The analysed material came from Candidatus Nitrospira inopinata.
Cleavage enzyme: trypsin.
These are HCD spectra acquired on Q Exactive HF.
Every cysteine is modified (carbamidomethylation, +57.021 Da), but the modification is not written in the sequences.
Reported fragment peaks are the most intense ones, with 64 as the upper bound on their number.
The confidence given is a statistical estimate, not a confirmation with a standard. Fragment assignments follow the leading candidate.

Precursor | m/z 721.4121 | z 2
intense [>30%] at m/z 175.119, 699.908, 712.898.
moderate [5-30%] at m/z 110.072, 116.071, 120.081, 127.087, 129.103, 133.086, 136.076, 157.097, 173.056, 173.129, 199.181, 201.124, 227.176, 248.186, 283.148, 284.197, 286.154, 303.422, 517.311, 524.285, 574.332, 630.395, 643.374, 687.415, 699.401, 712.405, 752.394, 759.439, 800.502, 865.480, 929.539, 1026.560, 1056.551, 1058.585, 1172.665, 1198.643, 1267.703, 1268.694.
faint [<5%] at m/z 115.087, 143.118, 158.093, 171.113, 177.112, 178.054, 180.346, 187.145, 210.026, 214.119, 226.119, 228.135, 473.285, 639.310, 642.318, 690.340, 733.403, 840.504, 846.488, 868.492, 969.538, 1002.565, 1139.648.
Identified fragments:
| m/z | ion |
|---|---|
| 175.119 | y1 +R |
| 473.285 | y4 +GLQ |
| 574.332 | y5 +T |
| 687.415 | y6 +L |
| 800.502 | y7 +L |
| 929.539 | y8 +E |
| 1058.585 | y9 +E |
| 157.097 | b1 +(+43.01)-I |
| 228.135 | b2 +A |
| 642.318 | b5 +REE |
| 868.492 | b7 +LL |
| 969.538 | b8 +T |
| 1026.560 | b9 +G |
| 1139.648 | b10 +L |
| 1267.703 | b11 +Q |
| 158.093 | y1-17 |
| 286.154 | y2-17 |
| 1268.694 | y11-17 |
| 129.103 | a1 |
| 712.405 | precursor-18(2+) |
| 712.898 | precursor-17(2+) |
| 143.118 | internal GL-28 |
| 171.113 | internal GL |
| 199.181 | internal LL-28 |
| 227.176 | internal LL |
Call: (+43.01)-IAREELLTGLQR
Confidence in the match: 80%
Measured neutral mass: 1440.810 Da